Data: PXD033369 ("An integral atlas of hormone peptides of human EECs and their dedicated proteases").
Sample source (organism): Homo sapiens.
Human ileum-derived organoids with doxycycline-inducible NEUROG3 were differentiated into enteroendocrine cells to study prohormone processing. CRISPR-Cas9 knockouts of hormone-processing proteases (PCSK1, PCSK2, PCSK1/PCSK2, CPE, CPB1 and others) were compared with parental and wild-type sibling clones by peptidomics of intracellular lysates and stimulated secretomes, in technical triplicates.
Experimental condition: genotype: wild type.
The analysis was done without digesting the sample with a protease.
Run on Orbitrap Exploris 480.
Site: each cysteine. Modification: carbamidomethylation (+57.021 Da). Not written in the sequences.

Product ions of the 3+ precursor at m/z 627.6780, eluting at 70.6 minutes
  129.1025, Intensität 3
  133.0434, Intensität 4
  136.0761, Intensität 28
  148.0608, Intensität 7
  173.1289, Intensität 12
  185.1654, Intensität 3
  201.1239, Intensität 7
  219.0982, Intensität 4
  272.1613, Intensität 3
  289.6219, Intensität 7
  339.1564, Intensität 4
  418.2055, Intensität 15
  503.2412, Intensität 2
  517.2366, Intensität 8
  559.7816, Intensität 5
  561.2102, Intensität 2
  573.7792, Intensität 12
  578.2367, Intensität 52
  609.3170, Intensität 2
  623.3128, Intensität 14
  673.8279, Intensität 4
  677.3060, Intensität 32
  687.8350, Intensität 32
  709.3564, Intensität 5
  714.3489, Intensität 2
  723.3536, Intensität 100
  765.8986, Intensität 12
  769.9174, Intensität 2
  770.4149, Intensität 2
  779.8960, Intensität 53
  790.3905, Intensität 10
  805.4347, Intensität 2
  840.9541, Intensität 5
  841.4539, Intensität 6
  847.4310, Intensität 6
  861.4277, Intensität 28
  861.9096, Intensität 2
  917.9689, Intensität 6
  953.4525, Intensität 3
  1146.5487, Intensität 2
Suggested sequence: SLAAAAGKQELAKYFLAE (probable)
Chemical formula: C86H137N21O26 | Theoretical neutral mass: 1880.0044 Da | Intensity explained: 15% | Measured neutral mass: 1880.012 Da
Fragment matches:
mz,ion
148.0608,y1
219.0982,y2
770.4149,y6
841.4539,y7
769.9174,y14^2
805.4347,y15^2
840.9541,y16^2
201.1239,b2
272.1613,b3
173.1289,a2
136.0761,immonium Y
Apparently also in the isolation window: VNQHLCGSHLVEALYLVCGERG, 4+, precursor 628.56. Ions: y4 418.2055, y5 578.2367, y6 677.3060, y7 790.3905, y8 953.4525, b10 1146.5487